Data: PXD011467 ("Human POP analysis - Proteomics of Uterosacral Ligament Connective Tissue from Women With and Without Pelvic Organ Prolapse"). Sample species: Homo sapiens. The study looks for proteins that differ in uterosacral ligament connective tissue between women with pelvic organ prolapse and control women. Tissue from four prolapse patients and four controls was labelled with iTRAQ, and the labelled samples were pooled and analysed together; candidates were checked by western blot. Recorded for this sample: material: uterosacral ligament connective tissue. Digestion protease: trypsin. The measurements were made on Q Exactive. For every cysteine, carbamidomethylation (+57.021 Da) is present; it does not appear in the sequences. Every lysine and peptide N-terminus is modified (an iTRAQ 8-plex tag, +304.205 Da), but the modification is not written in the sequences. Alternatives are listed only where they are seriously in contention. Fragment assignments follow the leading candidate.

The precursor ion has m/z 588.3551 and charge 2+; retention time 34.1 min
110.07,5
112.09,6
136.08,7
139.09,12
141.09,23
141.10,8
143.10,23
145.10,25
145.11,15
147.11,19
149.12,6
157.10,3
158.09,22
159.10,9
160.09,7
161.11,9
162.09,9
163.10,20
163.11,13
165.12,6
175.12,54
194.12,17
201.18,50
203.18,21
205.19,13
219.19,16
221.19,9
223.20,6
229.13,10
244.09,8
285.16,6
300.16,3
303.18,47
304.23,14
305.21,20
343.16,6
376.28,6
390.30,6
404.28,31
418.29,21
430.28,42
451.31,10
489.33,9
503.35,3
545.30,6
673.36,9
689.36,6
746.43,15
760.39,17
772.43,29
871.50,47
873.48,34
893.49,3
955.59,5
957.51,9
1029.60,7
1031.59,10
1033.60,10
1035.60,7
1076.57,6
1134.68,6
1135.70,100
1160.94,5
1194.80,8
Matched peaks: 175.12 -> y1+, 430.28 -> y4+, 545.30 -> y5+, 673.36 -> y6+, 772.43 -> y7+, 404.28 -> b1+, 503.35 -> b2+, 746.43 -> b4+, 158.09 -> y1-NH3+, 229.13 -> y2-NH3+, 300.16 -> y3-NH3+, 376.28 -> a1+, 343.16 -> internal VQD, 112.09 -> Imm-R-NH3
Potential peptides:
1. VVQDLAAR	secure, 99%
PTMs: only the fixed ones | Monoisotopic mass: 1174.6977 Da | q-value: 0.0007 | Species: Homo sapiens | Order not shown by the fragments: L5-A7